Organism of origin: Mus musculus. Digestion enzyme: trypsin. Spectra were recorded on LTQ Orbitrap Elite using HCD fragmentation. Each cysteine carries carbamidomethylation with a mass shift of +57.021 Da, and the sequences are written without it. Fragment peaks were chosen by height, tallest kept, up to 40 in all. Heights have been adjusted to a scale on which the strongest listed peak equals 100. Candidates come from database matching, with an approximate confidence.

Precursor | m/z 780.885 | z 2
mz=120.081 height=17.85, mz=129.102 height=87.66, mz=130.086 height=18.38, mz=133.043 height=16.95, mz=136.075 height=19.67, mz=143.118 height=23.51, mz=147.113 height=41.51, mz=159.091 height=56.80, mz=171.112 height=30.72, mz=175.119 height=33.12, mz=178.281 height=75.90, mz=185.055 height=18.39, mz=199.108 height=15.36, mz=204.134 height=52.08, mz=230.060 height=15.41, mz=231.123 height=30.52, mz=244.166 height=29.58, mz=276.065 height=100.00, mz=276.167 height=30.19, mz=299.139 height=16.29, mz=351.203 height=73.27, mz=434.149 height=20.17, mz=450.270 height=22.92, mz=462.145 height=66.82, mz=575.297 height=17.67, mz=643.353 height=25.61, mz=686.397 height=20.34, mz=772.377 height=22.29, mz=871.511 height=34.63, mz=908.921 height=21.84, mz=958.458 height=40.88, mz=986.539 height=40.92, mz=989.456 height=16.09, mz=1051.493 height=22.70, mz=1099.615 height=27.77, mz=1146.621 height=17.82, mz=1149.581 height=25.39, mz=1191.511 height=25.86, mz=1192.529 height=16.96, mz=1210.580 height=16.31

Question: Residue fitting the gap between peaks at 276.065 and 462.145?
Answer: With a residue mass of 186.079, tryptophan (W) matches the gap of 186.080.

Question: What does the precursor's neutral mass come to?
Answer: The calculation (m/z − 1.00728) × 2 returns 1559.755 Da.

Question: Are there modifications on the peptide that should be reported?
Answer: The answer is no.

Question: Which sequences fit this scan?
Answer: CDWLDGKHVVFGK
How sure: 99%

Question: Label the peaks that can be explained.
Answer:
m/z 120.081: imm. F
m/z 129.102: y1-H2O
m/z 130.086: y1-NH3
m/z 133.043: a1
m/z 147.113: y1
m/z 159.091: imm. W
m/z 204.134: y2
m/z 276.065: b2
m/z 351.203: y3
m/z 434.149: a3
m/z 450.270: y4
m/z 462.145: b3
m/z 643.353: y11++
m/z 686.397: y6
m/z 772.377: precursor-NH3++
m/z 871.511: y8
m/z 986.539: y9
m/z 1099.615: y10
m/z 1210.580: b10

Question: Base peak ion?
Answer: m/z 276.065 is due to b2, that is, the first 2 residues (CD), charge 1+.

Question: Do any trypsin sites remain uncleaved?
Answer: Missed cleavages: 1; C-terminal to K7.

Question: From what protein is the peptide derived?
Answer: Peptidyl-prolyl cis-trans isomerase H (Ppih, Q9D868), residues 131 to 143.

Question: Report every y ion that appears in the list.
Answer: y1, y2, y3, y4, y6, y8, y9, y10 and y11.